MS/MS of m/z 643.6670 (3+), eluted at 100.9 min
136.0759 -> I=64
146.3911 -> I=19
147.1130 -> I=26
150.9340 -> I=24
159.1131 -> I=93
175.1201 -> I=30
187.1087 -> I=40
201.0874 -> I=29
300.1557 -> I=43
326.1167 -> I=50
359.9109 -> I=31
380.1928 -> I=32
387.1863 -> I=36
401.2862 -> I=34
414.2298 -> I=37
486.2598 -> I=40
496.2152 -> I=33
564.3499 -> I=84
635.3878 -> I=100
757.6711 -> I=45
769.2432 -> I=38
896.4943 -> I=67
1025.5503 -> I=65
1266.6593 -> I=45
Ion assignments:
| m/z | ion |
|---|---|
| 175.1201 | y1 +R |
| 401.2862 | y3 +LL |
| 564.3499 | y4 +Y |
| 635.3878 | y5 +A |
| 896.4943 | y7 +NF |
| 1025.5503 | y8 +E |
| 187.1087 | b2 +SV |
| 387.1863 | b4 +AE |
| 486.2598 | b5 +V |
| 159.1131 | a2 |
| 201.0874 | int. AE |
| 300.1557 | int. VAE |
| 136.0759 | Imm-Y |
Possible sequences:
  SVAEVMSSLENFAYLLR | confident
Monoisotopic mass: 1927.9713 Da; Precursor mass error: +4.1 ppm; Share of listed intensity explained: 66%; Bonds covered: 9 of 16; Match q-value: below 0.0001; Measured neutral mass: 1927.979 Da; Stretches of unproven order: S1-V2, A3-E4, M6-L9, N11-F12

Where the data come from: Enzyme: trypsin. Fragmentation was done with HCD.